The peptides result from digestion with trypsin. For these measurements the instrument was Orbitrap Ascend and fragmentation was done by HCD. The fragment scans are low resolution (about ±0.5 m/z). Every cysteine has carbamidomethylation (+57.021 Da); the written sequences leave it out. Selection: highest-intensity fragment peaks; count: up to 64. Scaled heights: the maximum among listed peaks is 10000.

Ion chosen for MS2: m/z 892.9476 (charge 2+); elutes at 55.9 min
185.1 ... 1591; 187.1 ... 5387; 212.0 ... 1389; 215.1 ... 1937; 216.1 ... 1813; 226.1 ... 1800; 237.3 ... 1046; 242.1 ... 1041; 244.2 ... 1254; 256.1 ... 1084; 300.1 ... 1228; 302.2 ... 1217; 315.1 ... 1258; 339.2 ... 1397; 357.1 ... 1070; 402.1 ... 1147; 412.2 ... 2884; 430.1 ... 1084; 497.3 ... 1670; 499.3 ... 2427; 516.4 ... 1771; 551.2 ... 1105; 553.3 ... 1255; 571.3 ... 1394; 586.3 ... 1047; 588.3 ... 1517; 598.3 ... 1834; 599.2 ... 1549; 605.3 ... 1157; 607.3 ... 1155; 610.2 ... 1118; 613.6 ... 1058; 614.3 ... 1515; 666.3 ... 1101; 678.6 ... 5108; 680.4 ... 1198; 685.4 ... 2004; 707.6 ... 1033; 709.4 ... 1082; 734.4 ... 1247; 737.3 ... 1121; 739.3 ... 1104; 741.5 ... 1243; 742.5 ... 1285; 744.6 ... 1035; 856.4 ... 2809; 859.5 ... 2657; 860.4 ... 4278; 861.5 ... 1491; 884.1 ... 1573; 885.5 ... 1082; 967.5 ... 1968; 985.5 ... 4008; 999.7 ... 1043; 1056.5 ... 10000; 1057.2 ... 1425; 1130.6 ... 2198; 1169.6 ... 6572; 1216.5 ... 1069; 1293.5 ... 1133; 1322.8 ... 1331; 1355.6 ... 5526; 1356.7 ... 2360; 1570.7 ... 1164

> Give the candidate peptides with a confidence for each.
- TLSQWIAENQDSLGSK[Label:13C(6)15N(2)], probability 0.99

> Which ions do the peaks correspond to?
187.1 a(2), 215.1 b(2), 242.1 y(2), 302.2 b(3), 402.1 a(4), 412.2 y(4) or b(4)-18, 430.1 b(4), 499.3 y(5), 588.3 a(5), 598.3 b(5)-18, 614.3 y(6), 678.6 y(12)(2+), 742.5 y(7) or y(13)(2+), 856.4 y(8), 884.1 precursor-18(2+), 985.5 y(9), 1056.5 y(10), 1169.6 y(11), 1355.6 y(12), 1356.7 y(12) 13C, 1570.7 y(14)

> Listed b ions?
b2, b3 and b4.